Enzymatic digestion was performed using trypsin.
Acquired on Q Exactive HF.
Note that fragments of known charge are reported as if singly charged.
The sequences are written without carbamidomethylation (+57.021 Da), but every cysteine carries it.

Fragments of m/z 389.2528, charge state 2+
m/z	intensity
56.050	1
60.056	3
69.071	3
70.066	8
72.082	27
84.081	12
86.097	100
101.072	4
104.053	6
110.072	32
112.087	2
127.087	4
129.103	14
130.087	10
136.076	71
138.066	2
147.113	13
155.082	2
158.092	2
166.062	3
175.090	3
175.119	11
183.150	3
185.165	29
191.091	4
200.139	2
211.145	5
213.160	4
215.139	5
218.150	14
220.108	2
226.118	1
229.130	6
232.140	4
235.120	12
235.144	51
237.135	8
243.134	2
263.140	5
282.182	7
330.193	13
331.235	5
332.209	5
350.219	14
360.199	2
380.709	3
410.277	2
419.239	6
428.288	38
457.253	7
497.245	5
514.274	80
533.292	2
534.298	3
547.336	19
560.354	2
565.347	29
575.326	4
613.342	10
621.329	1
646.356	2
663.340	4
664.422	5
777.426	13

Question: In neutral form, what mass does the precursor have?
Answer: 776.491 Da, which is the difference m/z − 1.00728 multiplied by 2.

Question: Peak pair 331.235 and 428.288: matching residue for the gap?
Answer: That is a gap of 97.053, so it matches proline (P) (residue mass 97.053).

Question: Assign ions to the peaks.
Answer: 147.113 -> y1 +K | 218.150 -> y2 +A | 331.235 -> y3 +L | 428.288 -> y4 +P | 565.347 -> y5 +H | 213.160 -> b2 +IV | 350.219 -> b3 +H | 560.354 -> b5 +PL | 129.103 -> y1-H2O | 130.087 -> y1-NH3 | 200.139 -> y2-H2O | 410.277 -> y4-H2O | 332.209 -> b3-H2O | 185.165 -> a2 | 183.150 -> int. PL-CO | 211.145 -> int. PL | 235.120 -> int. HP | 237.135 -> int. VH | 282.182 -> int. PLA | 419.239 -> int. HPLA | 70.066 -> imm. P | 72.082 -> imm. V | 84.081 -> imm. K-NH3 | 86.097 -> imm. L/I | 110.072 -> imm. H

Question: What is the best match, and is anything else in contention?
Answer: IVHPLAK
Certainty: secure, 99%
Other contenders: none in contention

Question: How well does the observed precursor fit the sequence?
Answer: Compared with the calculated m/z (389.2527), the error amounts to +0.2 ppm.

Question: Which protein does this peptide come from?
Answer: Demethylspheroidene O-methyltransferase (crtF1, A0ABY3YU44), residues 56 to 62.

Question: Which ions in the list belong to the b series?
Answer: b2, b3 and b5.

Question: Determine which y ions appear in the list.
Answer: y1, y2, y3, y4 and y5.